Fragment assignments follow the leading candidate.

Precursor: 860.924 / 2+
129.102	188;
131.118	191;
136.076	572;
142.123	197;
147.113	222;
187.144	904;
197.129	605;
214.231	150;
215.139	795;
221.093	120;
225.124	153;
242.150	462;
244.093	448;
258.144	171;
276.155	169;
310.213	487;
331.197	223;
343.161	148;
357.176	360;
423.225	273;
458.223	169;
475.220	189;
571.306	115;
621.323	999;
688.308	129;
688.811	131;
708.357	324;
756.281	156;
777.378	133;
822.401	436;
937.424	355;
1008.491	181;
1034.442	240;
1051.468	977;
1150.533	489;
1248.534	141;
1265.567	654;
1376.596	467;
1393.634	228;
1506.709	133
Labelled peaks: [(147.11, "y1"), (276.16, "y2"), (423.23, "y3"), (621.32, "y5"), (708.36, "y6"), (822.40, "y7"), (937.42, "y8"), (1051.47, "y9"), (1150.53, "y10"), (1265.57, "y11"), (1393.63, "y12"), (1506.71, "y13"), (215.14, "b2"), (571.31, "b5"), (129.10, "y1-H2O"), (258.14, "y2-H2O"), (1034.44, "y9-NH3"), (1248.53, "y11-NH3"), (1376.60, "y12-NH3"), (688.31, "y12-H2O++"), (197.13, "b2-H2O"), (310.21, "b3-H2O"), (187.14, "a2"), (242.15, "internal IQ"), (244.09, "internal QD"), (343.16, "internal QDV"), (357.18, "internal IQD"), (458.22, "internal TIQD"), (475.22, "internal PTFE"), (688.81, "y12-H2O++ isotope")]
Matches:
1) ITIQDVNDNSPTFEK | secure
Elemental formula: C74H117N19O28
Intensity explained: 85%
Cleavages seen: 12 of 14
Protein: Cadherin domain-containing protein (DPMN_056740, A0A9D4CU88)
Protein positions: 1240-1254
Measured neutral mass: 1719.833 Da

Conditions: Biological source: Dreissena polymorpha. Proteins were proteolysed with trypsin. Mass spectrometer: Q Exactive HF.